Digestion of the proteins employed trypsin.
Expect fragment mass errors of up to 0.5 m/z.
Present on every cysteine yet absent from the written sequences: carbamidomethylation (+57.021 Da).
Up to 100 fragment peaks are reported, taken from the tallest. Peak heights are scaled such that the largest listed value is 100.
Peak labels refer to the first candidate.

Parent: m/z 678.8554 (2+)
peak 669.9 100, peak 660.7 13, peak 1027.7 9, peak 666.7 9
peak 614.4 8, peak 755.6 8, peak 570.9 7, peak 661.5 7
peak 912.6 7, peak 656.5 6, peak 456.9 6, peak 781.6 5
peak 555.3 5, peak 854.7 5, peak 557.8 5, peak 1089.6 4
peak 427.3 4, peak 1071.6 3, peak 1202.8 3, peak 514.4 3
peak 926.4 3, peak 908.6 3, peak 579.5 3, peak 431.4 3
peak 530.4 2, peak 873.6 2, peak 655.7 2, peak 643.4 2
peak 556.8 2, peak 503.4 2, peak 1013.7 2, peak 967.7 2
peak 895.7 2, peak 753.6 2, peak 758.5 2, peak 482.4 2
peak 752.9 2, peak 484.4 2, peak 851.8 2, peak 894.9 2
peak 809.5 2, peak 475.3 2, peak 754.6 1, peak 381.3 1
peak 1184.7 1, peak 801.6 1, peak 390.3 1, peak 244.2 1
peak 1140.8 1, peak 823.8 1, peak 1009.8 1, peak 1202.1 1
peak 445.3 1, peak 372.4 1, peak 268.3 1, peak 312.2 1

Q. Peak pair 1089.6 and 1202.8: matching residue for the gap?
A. Subtraction gives 113.2, which matches the residue mass of leucine or isoleucine (L/I) (113.1).

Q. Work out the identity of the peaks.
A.
268.3  y2 +LK(+8.01)
431.4  y3 +Y
530.4  y4 +V
666.7  y5 +K(+8.01)
781.6  y6 +D
912.6  y7 +M
456.9  y7++
1027.7  y8 +D
514.4  y8++
570.9  y9++ +I
614.4  y10++ +S
926.4  b8
1089.6  b9 +Y
1202.8  b10 +L
427.3  b4-H2O
908.6  b8-H2O
1071.6  b9-H2O
669.9  prec-H2O++

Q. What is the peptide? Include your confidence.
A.
1. ESIDMDK(+8.01)VYLK(+8.01) (firm)

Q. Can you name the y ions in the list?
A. y2, y3, y4, y5, y6, y7, y8, y9 and y10.

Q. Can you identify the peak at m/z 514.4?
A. Ion: y8++. m/z: 514.4. Corresponds to the last 8 residues (DMDKVYLK), charge 2+.